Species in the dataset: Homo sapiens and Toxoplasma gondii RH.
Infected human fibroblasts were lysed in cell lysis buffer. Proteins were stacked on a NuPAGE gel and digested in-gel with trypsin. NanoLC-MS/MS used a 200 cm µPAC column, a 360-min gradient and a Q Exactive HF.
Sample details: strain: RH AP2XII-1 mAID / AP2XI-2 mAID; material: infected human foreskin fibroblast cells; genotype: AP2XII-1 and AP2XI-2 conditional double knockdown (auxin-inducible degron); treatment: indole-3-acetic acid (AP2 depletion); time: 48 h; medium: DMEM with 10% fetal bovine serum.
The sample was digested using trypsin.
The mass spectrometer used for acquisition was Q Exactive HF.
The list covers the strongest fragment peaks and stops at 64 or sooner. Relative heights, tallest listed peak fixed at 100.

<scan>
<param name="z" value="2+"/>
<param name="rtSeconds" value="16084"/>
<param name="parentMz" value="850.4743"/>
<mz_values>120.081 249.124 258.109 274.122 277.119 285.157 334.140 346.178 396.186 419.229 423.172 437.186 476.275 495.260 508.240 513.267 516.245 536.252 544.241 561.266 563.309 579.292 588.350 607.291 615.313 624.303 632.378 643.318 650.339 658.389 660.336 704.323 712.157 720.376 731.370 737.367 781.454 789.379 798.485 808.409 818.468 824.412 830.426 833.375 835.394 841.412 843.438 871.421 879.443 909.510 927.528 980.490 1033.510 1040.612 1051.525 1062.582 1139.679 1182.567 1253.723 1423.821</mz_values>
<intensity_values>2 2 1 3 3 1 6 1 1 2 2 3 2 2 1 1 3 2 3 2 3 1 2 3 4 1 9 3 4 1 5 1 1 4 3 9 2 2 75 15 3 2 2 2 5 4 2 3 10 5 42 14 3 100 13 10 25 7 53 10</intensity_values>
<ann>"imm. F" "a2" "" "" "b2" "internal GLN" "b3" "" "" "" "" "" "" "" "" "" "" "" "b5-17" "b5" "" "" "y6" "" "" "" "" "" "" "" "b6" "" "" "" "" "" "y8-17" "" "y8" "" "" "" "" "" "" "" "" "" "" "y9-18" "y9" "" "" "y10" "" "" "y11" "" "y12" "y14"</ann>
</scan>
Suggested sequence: FEGLNVLEPLAATGLR (very high, 99%)
Chemical formula: C77H126N20O23; Theoretical neutral mass: 1698.9305 Da; Matched intensity: 67%; Backbone bonds with an ion: 8 of 15; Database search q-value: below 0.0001; From protein: tRNA (guanine(26)-N(2))-dimethyltransferase (BN1205_108990, V5BDB0); Position in protein: 101-116; Taxon: Toxoplasma gondii; Residues the ladder does not order: F1-E2, P9-L10, A11-R16
Looks chimeric with: LC(cam)YVALDFEQEMATAASSSSLEK [z=3] - 274.122 = b2, 437.186 = b3, 476.275 = y4, 536.252 = b4, 607.291 = b5, 650.339 = y6, 720.376 = b6, 737.367 = y7, 808.409 = y8, 879.443 = y9, 980.490 = y10, 1051.525 = y11, 1182.567 = y12